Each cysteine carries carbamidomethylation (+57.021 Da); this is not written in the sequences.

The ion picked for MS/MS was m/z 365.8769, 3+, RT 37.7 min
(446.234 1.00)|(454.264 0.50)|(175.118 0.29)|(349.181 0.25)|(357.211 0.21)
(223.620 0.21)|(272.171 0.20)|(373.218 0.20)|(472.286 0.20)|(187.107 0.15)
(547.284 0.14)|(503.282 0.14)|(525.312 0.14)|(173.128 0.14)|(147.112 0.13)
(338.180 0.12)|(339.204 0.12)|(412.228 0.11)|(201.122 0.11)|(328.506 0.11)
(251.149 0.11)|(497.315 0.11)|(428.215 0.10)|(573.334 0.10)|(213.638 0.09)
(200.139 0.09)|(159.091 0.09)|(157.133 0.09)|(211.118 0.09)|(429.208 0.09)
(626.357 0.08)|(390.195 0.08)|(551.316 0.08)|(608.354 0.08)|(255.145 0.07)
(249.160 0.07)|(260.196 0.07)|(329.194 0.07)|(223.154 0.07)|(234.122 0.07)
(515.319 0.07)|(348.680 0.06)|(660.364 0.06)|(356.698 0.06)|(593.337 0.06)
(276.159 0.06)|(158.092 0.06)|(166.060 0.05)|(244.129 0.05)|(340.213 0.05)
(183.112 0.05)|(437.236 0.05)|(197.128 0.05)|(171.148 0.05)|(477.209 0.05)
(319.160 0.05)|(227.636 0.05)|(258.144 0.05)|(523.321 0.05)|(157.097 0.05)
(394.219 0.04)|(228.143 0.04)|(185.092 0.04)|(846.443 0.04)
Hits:
1) DKLPPVPSSR (99%)
Mass error: +0.4 ppm
Bond coverage: 7 of 9
From protein: E3 ubiquitin-protein ligase CBL (CBL, P22681)
Organism: Homo sapiens
Order not fixed by the main ion series: D1-K2
Assignments: 175.12 is y1, 349.18 is y3, 446.23 is y4, 223.62 is y4(2+), 244.13 is b2, 357.21 is b3, 454.26 is b4, 227.64 is b4(2+), 551.32 is b5, 276.16 is b5(2+), 158.09 is y1-17, 429.21 is y4-17, 339.20 is b3-18, 437.24 is b4-17, 523.32 is a5, 157.10 is internal PS-28, 185.09 is internal PS, 197.13 is internal PV

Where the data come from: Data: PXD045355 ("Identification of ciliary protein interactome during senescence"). Taxonomy: Homo sapiens. Experimental condition: strain: RPTEC/TERT1; material: renal proximal tubular epithelial cells; genotype: APEX2 only; extract: streptavidin enrichment of biotinylated proteins. The peptides result from digestion with trypsin. Instrument of acquisition: Q Exactive.